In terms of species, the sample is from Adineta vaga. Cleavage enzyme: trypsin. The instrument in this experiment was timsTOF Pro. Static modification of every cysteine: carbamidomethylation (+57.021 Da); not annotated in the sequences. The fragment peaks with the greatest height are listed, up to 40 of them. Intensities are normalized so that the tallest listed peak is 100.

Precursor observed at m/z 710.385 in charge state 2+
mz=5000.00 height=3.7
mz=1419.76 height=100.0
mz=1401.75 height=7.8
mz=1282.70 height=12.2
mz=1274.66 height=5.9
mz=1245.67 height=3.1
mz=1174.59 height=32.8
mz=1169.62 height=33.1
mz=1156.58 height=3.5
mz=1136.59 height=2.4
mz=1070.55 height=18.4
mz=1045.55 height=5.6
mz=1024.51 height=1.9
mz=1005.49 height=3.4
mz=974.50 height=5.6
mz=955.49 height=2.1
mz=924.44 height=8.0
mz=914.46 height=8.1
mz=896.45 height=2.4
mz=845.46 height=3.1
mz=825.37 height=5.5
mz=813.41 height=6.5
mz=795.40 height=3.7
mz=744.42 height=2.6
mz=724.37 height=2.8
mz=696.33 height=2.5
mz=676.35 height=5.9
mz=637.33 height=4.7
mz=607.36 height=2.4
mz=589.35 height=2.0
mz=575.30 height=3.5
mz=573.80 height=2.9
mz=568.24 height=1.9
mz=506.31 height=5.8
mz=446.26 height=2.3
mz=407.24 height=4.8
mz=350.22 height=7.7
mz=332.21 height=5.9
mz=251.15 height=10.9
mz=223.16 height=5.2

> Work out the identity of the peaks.
223.16 is a2; 251.15 is b2; 332.21 is b3-H2O; 350.22 is b3; 407.24 is b4; 446.26 is y4; 506.31 is b5; 575.30 is y5; 589.35 is b6-H2O; 607.36 is b6; 637.33 is b12++; 676.35 is y6; 744.42 is b7; 795.40 is y7-H2O; 813.41 is y7; 845.46 is b8; 896.45 is y8-H2O; 914.46 is y8; 974.50 is b9; 1045.55 is b10; 1070.55 is y10; 1156.58 is b11-H2O; 1169.62 is y11; 1174.59 is b11; 1282.70 is y12; 1419.76 is precursor

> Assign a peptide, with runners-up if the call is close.
HLVGVTHTEAEVK
Confidence: 99%

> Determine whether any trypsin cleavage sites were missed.
The peptide contains none.

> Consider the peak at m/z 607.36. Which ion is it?
Ion: b6. m/z: 607.36. Corresponds to the first 6 residues (HLVGVT), charge 1+.

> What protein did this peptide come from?
Cytochrome c domain-containing protein (XAT740_LOCUS30383, A0A815FSE4, Adineta ricciae), residues 115 to 127 (other genes whose proteins hold it: 1).

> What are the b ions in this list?
b2, b3, b4, b5, b6, b7, b8, b9, b10, b11 and b12.